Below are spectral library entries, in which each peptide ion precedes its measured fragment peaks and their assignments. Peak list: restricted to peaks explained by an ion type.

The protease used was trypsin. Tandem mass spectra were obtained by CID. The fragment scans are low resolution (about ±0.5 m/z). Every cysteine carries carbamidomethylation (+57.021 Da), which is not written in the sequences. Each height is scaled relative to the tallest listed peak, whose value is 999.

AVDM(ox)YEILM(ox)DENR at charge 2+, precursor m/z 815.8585
518.1 249 y8 2+
533.0 378 y4
534.0 148 y4 M+1
679.9 536 y5
681.0 195 y5 M+1
725.1 218 b6
793.1 999 y6
794.0 434 y6 M+1
807.1 522 parent-H2O 2+
838.1 332 b7
839.1 130 b7 M+1
906.1 322 y7
1035.1 202 y8
1036.2 151 y8 M+1
1098.2 161 b9
1099.1 120 b9 M+1
Match confidence: firm